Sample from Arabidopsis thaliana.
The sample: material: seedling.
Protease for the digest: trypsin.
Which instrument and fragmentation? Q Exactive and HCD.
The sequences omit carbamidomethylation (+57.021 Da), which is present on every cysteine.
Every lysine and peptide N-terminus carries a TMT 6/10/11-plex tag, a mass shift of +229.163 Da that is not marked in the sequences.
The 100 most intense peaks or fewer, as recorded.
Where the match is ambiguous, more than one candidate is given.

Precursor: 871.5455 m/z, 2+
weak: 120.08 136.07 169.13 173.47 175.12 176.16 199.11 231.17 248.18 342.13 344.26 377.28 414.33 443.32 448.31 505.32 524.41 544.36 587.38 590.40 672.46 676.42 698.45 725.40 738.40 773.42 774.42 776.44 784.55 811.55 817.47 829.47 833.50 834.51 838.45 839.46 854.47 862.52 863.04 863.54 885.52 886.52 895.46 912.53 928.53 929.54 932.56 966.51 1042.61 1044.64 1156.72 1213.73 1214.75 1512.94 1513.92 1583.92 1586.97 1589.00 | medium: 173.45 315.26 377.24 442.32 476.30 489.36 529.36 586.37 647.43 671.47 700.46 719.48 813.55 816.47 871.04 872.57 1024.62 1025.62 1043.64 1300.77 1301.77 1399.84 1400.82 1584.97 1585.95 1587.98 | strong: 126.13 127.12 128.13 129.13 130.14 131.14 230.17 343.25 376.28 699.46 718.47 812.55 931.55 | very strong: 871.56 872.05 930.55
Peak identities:
mz,ion
930.55,y7
699.46,b5
812.55,b6
230.17,cleaved tag
131.14,reporter
126.13,reporter
129.13,reporter
128.13,reporter
931.55,y7 isotope
718.47,y5
130.14,reporter
376.28,y1
343.25,b1
127.12,reporter
442.32,b2
586.37,b4
813.55,b6 isotope
700.46,b5 isotope
671.47,a5
1300.77,y11
1024.62,b8
315.26,a1
1043.64,y8
529.36,b3
647.43,y4
1301.77,y11 isotope
1399.84,y12
1025.62,b8 isotope
816.47,y6-NH3
489.36,y2
1213.73,y10
862.52,parent-H2O²⁺
912.53,y7-H2O
863.04,parent-NH3²⁺
784.55,a6
1044.64,y8 isotope
414.33,a2
590.40,y3
443.32,b2 isotope
587.38,b4 isotope
344.26,b1 isotope
817.47,y6-NH3 isotope
833.50,y6
1156.72,y9
863.54,parent-NH3²⁺ isotope
231.17,cleaved tag isotope
Best hit: LVSGLIPDAGTLK
ID confidence: confident, 99%
Formula: C74[13C]8H142N16[15N]2O22; Theoretical neutral mass: 1741.0755 Da; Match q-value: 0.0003; Neutral mass: 1741.076 Da; Residues whose order the peaks leave open: none